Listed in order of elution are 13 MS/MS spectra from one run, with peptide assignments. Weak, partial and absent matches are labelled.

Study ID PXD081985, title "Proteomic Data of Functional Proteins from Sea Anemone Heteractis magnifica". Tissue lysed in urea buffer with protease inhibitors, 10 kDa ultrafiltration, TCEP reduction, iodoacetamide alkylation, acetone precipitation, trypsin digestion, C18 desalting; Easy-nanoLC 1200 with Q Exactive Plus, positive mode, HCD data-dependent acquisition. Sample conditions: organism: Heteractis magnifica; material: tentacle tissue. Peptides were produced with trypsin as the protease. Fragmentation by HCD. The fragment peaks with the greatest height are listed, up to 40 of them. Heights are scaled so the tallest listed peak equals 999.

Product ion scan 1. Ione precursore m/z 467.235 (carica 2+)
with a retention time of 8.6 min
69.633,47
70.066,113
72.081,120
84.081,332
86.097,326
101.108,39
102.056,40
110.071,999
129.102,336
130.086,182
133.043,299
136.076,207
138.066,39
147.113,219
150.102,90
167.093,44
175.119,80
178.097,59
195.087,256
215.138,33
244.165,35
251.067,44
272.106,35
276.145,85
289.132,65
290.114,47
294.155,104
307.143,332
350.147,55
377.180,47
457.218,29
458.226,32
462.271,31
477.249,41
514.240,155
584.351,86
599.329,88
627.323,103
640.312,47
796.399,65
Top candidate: HGVYGIC(cam)K 99%
Bond coverage: 7 of 7
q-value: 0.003
Fragment matches:
147.113 y1
307.143 y2
477.249 y4
640.312 y5
796.399 y7
195.087 b2
294.155 b3
457.218 b4
514.240 b5
627.323 b6
129.102 y1-H2O
130.086 y1-NH3
289.132 y2-H2O
290.114 y2-NH3
276.145 b3-H2O
167.093 a2
599.329 a6
458.226 precursor-H2O^2+
377.180 int. GVYG
72.081 immonium V
84.081 immonium K-NH3
86.097 immonium L/I
101.108 immonium K
110.071 immonium H
133.043 immonium C(cam)
136.076 immonium Y

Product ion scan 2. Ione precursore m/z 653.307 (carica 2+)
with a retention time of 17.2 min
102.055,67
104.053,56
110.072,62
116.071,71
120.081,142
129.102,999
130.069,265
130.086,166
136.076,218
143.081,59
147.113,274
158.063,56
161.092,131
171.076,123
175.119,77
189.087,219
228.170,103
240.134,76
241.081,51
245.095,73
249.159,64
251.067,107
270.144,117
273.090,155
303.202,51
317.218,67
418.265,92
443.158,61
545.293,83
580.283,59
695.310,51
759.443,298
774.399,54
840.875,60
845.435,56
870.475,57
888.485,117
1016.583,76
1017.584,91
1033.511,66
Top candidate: (+26)-MDSTANEVEGVK 85%
Bond coverage: 6 of 11
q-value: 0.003
Fragment matches:
147.113 y1
303.202 y3
774.399 y7
845.435 y8
1033.511 y10
158.063 b1
273.090 b2
129.102 y1-H2O
130.086 y1-NH3
228.170 y2-H2O
443.158 b4-H2O
130.069 a1
245.095 a2
102.055 immonium E
104.053 immonium M

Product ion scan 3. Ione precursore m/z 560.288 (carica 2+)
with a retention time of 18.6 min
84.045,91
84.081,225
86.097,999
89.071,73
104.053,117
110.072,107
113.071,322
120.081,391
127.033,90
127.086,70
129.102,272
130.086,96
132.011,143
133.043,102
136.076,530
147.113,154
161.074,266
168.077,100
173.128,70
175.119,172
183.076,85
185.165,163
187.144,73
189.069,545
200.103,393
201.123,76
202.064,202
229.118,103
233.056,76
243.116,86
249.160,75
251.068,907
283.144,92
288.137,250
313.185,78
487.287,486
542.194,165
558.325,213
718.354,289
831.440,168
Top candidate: GMVLC(cam)APGSVK as its M+1 isotope 99%
Bond coverage: 6 of 10
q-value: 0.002
Fragment matches:
147.113 y1
487.287 y5
558.325 y6
718.354 y7
831.440 y8
189.069 b2
288.137 b3
129.102 y1-H2O
130.086 y1-NH3
161.074 a2
84.081 immonium K-NH3
86.097 immonium L/I
104.053 immonium M
133.043 immonium C(cam)

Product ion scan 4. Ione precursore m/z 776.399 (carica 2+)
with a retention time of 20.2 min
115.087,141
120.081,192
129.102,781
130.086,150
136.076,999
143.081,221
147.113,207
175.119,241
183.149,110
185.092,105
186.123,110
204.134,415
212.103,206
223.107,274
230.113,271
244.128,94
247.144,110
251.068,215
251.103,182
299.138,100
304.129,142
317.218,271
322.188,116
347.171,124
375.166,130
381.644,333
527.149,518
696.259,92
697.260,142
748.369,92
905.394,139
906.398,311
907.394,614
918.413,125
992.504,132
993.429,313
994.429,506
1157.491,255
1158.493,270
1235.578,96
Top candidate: KIE(me)NC(cam)NYAVELGK 20% / KIENC(cam)NYAVE(me)LGK 5% / KLENC(cam)NYAVE(me)LGK 5%
Fragment matches under the best match:
147.113 y1
204.134 y2
317.218 y3
1235.578 b10
129.102 y1-H2O
130.086 y1-NH3
186.123 y2-H2O
918.413 b7-H2O
136.076 immonium Y

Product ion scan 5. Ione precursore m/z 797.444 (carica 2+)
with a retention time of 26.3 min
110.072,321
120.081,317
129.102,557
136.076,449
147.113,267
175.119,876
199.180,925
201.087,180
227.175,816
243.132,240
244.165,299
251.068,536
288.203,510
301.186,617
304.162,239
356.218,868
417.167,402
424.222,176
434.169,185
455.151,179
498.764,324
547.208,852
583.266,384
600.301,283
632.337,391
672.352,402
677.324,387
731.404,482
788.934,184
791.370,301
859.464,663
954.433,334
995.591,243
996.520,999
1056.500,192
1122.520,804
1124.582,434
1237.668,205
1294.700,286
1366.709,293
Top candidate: IIELQHQVSQLER as its M+1 isotope 99%
Bond coverage: 9 of 12
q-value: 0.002
Fragment matches:
175.119 y1
304.162 y2
632.337 y5
731.404 y6
859.464 y7
996.520 y8
498.764 y8^2+
1124.582 y9
1237.668 y10
1366.709 y11
227.175 b2
356.218 b3
199.180 a2
243.132 int. IE
110.072 immonium H

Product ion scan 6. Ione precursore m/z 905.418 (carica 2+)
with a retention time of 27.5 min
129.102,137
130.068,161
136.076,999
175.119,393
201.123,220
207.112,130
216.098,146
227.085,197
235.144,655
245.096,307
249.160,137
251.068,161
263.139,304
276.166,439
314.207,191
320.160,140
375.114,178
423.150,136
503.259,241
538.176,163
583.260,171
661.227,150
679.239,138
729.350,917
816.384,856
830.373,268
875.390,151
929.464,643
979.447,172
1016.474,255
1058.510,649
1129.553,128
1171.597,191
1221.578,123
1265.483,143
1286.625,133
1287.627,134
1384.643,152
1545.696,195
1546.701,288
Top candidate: VYGSDDIELSPEAQER as its M+2 isotope 90%
Bond coverage: 10 of 15
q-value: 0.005
Fragment matches:
175.119 y1
503.259 y4
729.350 y6
816.384 y7
929.464 y8
1058.510 y9
1171.597 y10
1286.625 y11
1545.696 y14
263.139 b2
320.160 b3
1384.643 y12-NH3
235.144 a2
201.123 int. LS
375.114 int. GSDD
423.150 int. YGSD
136.076 immonium Y
1287.627 y11 iso1
1546.701 y14 iso1

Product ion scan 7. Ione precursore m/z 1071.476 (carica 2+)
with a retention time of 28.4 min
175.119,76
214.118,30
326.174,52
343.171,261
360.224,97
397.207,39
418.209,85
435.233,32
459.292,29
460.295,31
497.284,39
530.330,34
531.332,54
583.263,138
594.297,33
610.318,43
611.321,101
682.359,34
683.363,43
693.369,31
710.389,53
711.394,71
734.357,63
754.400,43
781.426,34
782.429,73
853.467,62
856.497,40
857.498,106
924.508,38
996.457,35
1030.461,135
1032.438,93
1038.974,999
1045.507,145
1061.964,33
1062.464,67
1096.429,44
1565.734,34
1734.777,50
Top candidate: RADQAM(ox)YEDLYYGNPYR as its M+1 isotope 80%
Fragment matches:
175.119 y1
435.233 y3
1045.507 y8
343.171 b3
1096.429 b9
418.209 y3-NH3
1734.777 y14-CH4SO
1032.438 b9-CH4SO
1038.974 precursor-CH4SO^2+
1061.964 precursor-H2O^2+
1062.464 precursor-NH3^2+

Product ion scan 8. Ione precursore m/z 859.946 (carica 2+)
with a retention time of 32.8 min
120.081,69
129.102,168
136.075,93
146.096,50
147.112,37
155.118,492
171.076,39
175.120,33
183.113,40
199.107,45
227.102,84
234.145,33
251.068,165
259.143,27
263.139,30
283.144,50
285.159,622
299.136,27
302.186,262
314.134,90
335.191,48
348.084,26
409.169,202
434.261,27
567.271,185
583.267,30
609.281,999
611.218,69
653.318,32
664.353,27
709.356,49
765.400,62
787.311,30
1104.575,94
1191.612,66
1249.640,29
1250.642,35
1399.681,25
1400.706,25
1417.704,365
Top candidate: (+26)-FKPESPEITTEVTSK 75%
Fragment matches:
147.112 y1
234.145 y2
335.191 y3
434.261 y4
664.353 y6
765.400 y7
1104.575 y10
1191.612 y11
1417.704 y13
709.356 y13^2+
302.186 b2
129.102 y1-H2O
1399.681 y13-H2O
285.159 b2-NH3
146.096 a1
314.134 int. PES
653.318 int. PESPEI
120.081 immonium F

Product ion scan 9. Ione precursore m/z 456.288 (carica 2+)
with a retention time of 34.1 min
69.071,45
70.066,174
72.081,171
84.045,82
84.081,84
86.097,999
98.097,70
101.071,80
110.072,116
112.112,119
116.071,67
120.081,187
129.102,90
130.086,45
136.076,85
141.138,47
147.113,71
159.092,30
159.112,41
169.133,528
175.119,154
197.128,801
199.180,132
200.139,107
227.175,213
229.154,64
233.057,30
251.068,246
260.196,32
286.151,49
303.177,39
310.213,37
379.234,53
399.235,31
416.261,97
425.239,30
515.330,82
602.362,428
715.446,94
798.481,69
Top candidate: (+26)-IGISVIQR 65%
Fragment matches:
175.119 y1
303.177 y2
416.261 y3
515.330 y4
602.362 y5
715.446 y6
197.128 b2
310.213 b3
286.151 y2-NH3
399.235 y3-NH3
379.234 b4-H2O
112.112 a1
169.133 a2
72.081 immonium V
84.045 immonium Q-NH3
86.097 immonium L/I
101.071 immonium Q

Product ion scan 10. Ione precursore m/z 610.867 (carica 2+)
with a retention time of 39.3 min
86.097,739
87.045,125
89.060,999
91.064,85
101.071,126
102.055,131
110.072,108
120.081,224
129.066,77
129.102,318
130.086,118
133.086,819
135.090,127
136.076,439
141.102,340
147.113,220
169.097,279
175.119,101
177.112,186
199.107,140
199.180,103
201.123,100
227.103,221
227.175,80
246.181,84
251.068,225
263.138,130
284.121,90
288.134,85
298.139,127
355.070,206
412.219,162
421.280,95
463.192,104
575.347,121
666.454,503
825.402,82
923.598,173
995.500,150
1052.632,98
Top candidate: APEGSLPPLLVK 99%
Bond coverage: 6 of 11
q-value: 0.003
Fragment matches:
147.113 y1
246.181 y2
666.454 y6
923.598 y9
1052.632 y10
575.347 y11^2+
169.097 b2
298.139 b3
129.102 y1-H2O
130.086 y1-NH3
141.102 a2
421.280 int. LPPL
86.097 immonium L/I
102.055 immonium E

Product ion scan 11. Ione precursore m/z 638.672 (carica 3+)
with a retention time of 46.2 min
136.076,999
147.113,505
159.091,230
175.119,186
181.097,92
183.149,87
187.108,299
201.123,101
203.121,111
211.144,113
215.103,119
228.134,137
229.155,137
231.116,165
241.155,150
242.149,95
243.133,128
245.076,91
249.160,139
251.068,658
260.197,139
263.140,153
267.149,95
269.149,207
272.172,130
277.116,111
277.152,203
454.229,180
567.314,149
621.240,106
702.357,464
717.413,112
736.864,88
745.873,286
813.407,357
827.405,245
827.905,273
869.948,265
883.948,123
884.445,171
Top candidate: RFELLGTWREDSYLK as its M+1 isotope 55%
Fragment matches:
147.113 y1
260.197 y2
702.357 b11^2+
745.873 b12^2+
827.405 b13^2+
883.948 b14^2+
869.948 y14-H2O^2+
736.864 b12-H2O^2+
136.076 immonium Y
159.091 immonium W
827.905 b13^2+ iso1
884.445 b14^2+ iso1

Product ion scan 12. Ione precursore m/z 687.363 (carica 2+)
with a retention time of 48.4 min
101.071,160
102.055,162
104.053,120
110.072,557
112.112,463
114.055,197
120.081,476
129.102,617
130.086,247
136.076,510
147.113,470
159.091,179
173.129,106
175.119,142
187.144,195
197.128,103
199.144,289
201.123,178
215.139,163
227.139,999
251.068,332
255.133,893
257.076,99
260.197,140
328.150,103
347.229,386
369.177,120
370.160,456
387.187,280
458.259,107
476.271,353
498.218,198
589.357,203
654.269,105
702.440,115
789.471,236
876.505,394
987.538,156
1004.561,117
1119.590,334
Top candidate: (+26)-IDDQSSLIESLK 90%
Bond coverage: 10 of 11
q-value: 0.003
Fragment matches:
147.113 y1
260.197 y2
347.229 y3
476.271 y4
589.357 y5
702.440 y6
789.471 y7
876.505 y8
1004.561 y9
1119.590 y10
255.133 b2
370.160 b3
498.218 b4
129.102 y1-H2O
130.086 y1-NH3
458.259 y4-H2O
987.538 y9-NH3
654.269 b6-H2O
112.112 a1
227.139 a2
173.129 int. SL-CO
201.123 int. SL
101.071 immonium Q
102.055 immonium E

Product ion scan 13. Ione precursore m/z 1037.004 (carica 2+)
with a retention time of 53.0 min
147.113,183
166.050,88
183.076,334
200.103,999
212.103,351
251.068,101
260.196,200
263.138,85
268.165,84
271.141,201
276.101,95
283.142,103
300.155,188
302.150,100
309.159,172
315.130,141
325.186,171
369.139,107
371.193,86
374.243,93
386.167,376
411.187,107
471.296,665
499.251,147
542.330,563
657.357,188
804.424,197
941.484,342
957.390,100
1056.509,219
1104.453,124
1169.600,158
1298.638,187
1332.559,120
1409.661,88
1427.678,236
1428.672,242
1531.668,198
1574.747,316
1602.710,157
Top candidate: AQADLFEELDHFDAPNIK 99%
Bond coverage: 16 of 17
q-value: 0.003
Fragment matches:
147.113 y1
260.196 y2
374.243 y3
471.296 y4
542.330 y5
657.357 y6
804.424 y7
941.484 y8
1056.509 y9
1169.600 y10
1298.638 y11
1427.678 y12
1574.747 y13
200.103 b2
271.141 b3
386.167 b4
499.251 b5
1531.668 b13
1602.710 b14
1409.661 y12-H2O
183.076 b2-NH3
369.139 b4-NH3
212.103 int. PN
283.142 int. APN
300.155 int. ADL
315.130 int. QAD
325.186 int. PNI
1428.672 y12 iso1